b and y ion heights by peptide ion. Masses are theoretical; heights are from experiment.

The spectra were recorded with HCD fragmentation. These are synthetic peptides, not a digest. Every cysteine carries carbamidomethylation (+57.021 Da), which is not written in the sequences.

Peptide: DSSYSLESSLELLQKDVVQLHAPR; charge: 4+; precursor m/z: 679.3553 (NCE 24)
203.066	190 (b2)
290.098	48 (b3)
480.268	48 (y4)
616.023	48 (y16+++)
645.034	238 (y17+++)
688.048	428 (y18+++)
725.743	428 (y19+++)
754.753	1000 (y20+++)
809.108	381 (y21+++)
820.479	48 (y7)
838.118	476 (y22+++)
967.047	48 (y17++)
1031.568	95 (y18++)
1131.626	48 (y20++)

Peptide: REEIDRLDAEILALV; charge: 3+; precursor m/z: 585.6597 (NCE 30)
118.086	80 (y1)
231.170	110 (y2)
514.262	60 (b8++)
614.302	150 (b10++)
643.305	20 (b5)
670.844	330 (b11++)
727.386	460 (b12++)
762.904	1000 (b13++)
819.446	230 (b14++)

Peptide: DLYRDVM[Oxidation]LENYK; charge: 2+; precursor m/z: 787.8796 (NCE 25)
147.113	270 (y1)
229.118	70 (b2)
310.176	390 (y2)
407.194	80 (y6++)
424.219	510 (y3)
455.210	90 (b7++)
511.752	60 (b8++)
548.283	100 (b4)
553.262	190 (y4)
576.274	120 (b9++)
633.295	90 (b10++)
663.310	140 (b5)
666.346	110 (y5)
673.824	50 (y10++)
714.827	330 (b11++)
730.366	1000 (y11++)
762.378	220 (b6)
813.381	90 (y6)
909.413	290 (b7)
912.450	130 (y7)
1022.498	290 (b8)
1027.476	90 (y8)
1151.540	630 (b9)
1265.583	400 (b10)
1428.646	390 (b11)

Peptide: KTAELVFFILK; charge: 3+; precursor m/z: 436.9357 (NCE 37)
147.113	610 (y1)
230.150	90 (b2)
260.197	1000 (y2)
301.187	70 (b3)
373.281	370 (y3)
430.230	340 (b4)
520.349	440 (y4)
525.305	220 (b9++)
543.314	680 (b5)
642.382	120 (b6)
667.418	450 (y5)
766.486	60 (y6)
789.451	20 (b7)

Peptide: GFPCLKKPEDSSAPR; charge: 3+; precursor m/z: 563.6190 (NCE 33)
175.119	32 (y1)
205.097	129 (b2)
272.172	65 (y2)
429.701	258 (y8++)
430.241	65 (y4)
493.749	226 (y9++)
517.273	322 (y5)
557.796	129 (y10++)
614.338	290 (y11++)
632.300	194 (y6)
694.354	581 (y12++)
742.880	1000 (y13++)
761.342	97 (y7)
858.395	774 (y8)
986.490	194 (y9)
1114.585	65 (y10)
1227.669	32 (y11)

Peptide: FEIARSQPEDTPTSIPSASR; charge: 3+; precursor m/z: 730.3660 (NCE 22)
175.119	10 (y1)
259.140	120 (y5++)
277.118	180 (b2)
390.202	40 (b3)
416.719	20 (b7++)
420.220	20 (y4)
458.248	810 (y9++)
461.239	10 (b4)
465.246	10 (b8++)
508.772	100 (y10++)
517.273	1000 (y5)
529.767	70 (b9++)
587.280	160 (b10++)
617.341	30 (b5)
630.357	100 (y6)
637.804	470 (b11++)
679.333	290 (y13++)
686.331	30 (b12++)
704.373	10 (b6)
717.389	180 (y7)
736.854	70 (b13++)
780.370	60 (b14++)
818.437	140 (y8)
832.431	400 (b7)
836.912	50 (b15++)
864.929	20 (y16++)
900.448	80 (y17++)
915.489	710 (y9)
956.990	200 (y18++)
1016.537	60 (y10)
1021.511	20 (y19++)
1058.526	60 (b9)
1131.564	80 (y11)
1173.553	110 (b10)
1274.601	400 (b11)
1357.659	10 (y13)
1672.818	20 (b15)

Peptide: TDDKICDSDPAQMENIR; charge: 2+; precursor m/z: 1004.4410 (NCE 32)
175.119	80 (y1)
217.082	50 (b2)
288.203	30 (y2)
332.109	100 (b3)
402.246	80 (y3)
460.204	150 (b4)
531.289	60 (y4)
573.288	310 (b5)
662.329	100 (y5)
733.319	70 (b6)
790.388	50 (y6)
838.890	60 (y14++)
848.345	70 (b7)
861.425	20 (y7)
896.404	120 (y15++)
935.378	20 (b8)
958.477	1000 (y8)
1050.404	140 (b9)
1073.504	60 (y9)
1160.536	180 (y10)
1275.563	140 (y11)
1435.594	410 (y12)
1548.678	140 (y13)

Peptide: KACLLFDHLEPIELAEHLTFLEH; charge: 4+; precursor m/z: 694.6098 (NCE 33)
156.077	1000 (y1)
200.139	40 (b2)
285.119	150 (y2)
360.170	20 (b3)
398.203	70 (y3)
448.735	120 (y7++)
473.254	30 (b4)
493.250	280 (b8++)
513.256	30 (y8++)
516.940	30 (y13+++)
545.272	50 (y4)
548.775	20 (y9++)
549.792	80 (b9++)
586.338	30 (b5)
605.317	50 (y10++)
614.313	190 (b10++)
643.335	20 (y16+++)
646.320	100 (y5)
662.840	30 (b11++)
669.838	30 (y11++)
673.012	40 (b17+++)
710.707	20 (b18+++)
719.382	30 (b12++)
726.380	10 (y12++)
733.407	20 (b6)
744.389	30 (b19+++)
759.404	60 (y6)
768.395	10 (y19+++)
774.906	110 (y13++)
783.903	60 (b13++)
839.428	20 (y14++)
840.445	30 (b14++)
848.433	90 (b7)
859.433	20 (y21+++)
875.963	30 (b15++)
883.112	30 (y22+++)
895.970	10 (y15++)
896.462	40 (y7)
940.485	30 (b16++)
985.492	30 (b8)
1025.505	10 (y8)
1096.542	20 (y9)

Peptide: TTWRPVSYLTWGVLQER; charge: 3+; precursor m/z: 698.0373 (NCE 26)
175.119	50 (y1)
203.103	30 (b2)
304.162	70 (y2)
432.220	160 (y3)
444.240	180 (y7++)
494.764	60 (y8++)
496.253	130 (b8++)
545.304	300 (y4)
552.795	130 (b9++)
603.319	210 (b10++)
644.373	200 (y5)
696.359	40 (b11++)
701.394	1000 (y6)
724.870	110 (b12++)
741.404	50 (b6)
774.414	40 (y13++)
828.436	60 (b7)
887.473	380 (y7)
945.505	60 (y15++)
988.521	280 (y8)
991.500	230 (b8)
1104.584	180 (b9)
1205.631	190 (b10)

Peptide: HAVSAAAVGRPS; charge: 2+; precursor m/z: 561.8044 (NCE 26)
203.103	80 (y2)
209.103	1000 (b2)
308.172	370 (b3)
359.204	10 (y3)
395.204	90 (b4)
416.225	160 (y4)
460.757	320 (b10++)
466.241	120 (b5)
509.283	30 (b11++)
515.294	120 (y5)
537.278	120 (b6)
586.331	150 (y6)
608.315	90 (b7)
657.368	240 (y7)
707.383	100 (b8)
728.405	140 (y8)
764.405	20 (b9)
815.437	640 (y9)
914.505	960 (y10)
920.506	60 (b10)
985.543	340 (y11)

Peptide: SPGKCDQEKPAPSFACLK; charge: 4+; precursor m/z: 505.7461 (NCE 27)
147.113	70 (y1)
185.092	200 (b2)
242.114	10 (b3)
246.136	70 (y4++)
260.197	80 (y2)
319.670	190 (y5++)
323.137	50 (b6++)
370.208	30 (b4)
376.510	30 (b10+++)
387.166	20 (b7++)
400.189	90 (b11+++)
411.713	400 (y7++)
420.228	270 (y3)
432.540	390 (b12+++)
451.687	30 (b8++)
461.550	140 (b13+++)
491.265	1000 (y4)
495.758	50 (y9++)
510.573	20 (b14+++)
515.735	40 (b9++)
530.239	10 (b5)
534.252	10 (b15+++)
559.805	50 (y10++)
564.261	90 (b10++)
593.624	20 (y15+++)
599.780	1000 (b11++)
612.631	610 (y16+++)
624.326	50 (y11++)
638.333	660 (y5)
644.982	290 (y17+++)
648.306	80 (b12++)
688.356	40 (y12++)
691.822	580 (b13++)
725.365	530 (y6)
765.356	100 (b14++)
773.325	30 (b7)
800.875	20 (b15++)
822.418	150 (y7)
825.884	60 (y14++)
893.455	20 (y8)
902.367	60 (b8)
990.508	70 (y9)
1030.462	30 (b9)

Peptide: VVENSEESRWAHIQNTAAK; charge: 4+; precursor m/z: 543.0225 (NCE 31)
147.113	150 (y1)
199.144	290 (b2)
218.150	80 (y2)
289.187	30 (y3)
373.214	10 (y7++)
390.235	10 (y4)
441.743	90 (y8++)
461.581	40 (y12+++)
477.262	10 (y9++)
504.278	40 (y5)
504.595	30 (y13+++)
547.609	30 (y14+++)
576.620	90 (y15+++)
614.634	330 (y16+++)
632.336	170 (y6)
648.352	20 (y11++)
657.649	1000 (y17+++)
658.304	550 (b6)
690.672	400 (y18+++)
691.868	90 (y12++)
745.420	180 (y7)
756.389	140 (y13++)
820.911	130 (y14++)
864.427	330 (y15++)
882.479	60 (y8)
921.448	230 (y16++)
985.969	70 (y17++)